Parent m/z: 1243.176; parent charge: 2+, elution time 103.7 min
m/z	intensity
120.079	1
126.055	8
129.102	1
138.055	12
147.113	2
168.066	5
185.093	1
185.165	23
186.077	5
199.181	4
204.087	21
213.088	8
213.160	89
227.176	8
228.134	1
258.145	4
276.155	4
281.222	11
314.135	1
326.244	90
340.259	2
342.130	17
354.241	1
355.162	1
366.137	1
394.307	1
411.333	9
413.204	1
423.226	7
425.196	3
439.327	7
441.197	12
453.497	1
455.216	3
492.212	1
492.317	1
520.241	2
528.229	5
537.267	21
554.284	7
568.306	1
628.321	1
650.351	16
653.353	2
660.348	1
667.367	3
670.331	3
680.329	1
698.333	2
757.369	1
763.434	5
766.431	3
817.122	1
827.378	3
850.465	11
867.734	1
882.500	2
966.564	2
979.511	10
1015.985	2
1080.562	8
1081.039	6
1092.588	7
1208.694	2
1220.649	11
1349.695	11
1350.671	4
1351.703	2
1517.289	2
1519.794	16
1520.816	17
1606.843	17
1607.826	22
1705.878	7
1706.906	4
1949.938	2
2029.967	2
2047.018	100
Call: LVLLPDEVSGLEQLESIINFEK (secure)
Modifications: none
Elemental formula: C113H185N25O37
Calculated monoisotopic mass: 2484.3363 Da
Explained intensity: 74%
Cleavages seen: 16 of 21
From protein: Ovalbumin (SERPINB14, P01012)
Residues: 243-264
Protein's organism: Gallus gallus
Precursor neutral mass: 2484.337 Da
Cleavage: one end was not made by the enzyme
Identified fragments: 120.079 immonium F; 129.102 y1-H2O; 147.113 y1; 185.093 PD-CO internal; 185.165 a2; 199.181 LL-CO internal; 213.088 PD internal; 213.160 b2; 227.176 LL internal; 228.134 IN internal; 258.145 y2-H2O; 276.155 y2; 326.244 b3; 342.130 PDE internal; 411.333 a4; 423.226 y3; 439.327 b4; 441.197 PDEV internal; 455.216 LPDE internal; 520.241 y4-NH3; 528.229 PDEVS internal; 537.267 y4; 650.351 y5; 763.434 y6; 850.465 y7; 979.511 y8; 1080.562 y19(2+); 1092.588 y9; 1220.649 y10; 1349.695 y11; 1519.794 y13; 1606.843 y14; 2047.018 y18

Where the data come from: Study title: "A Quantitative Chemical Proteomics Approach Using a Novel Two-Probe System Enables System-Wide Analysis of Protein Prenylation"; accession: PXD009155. Organisms in this study: Homo sapiens and Mus musculus. Cleaved with trypsin. Data were collected on Q Exactive.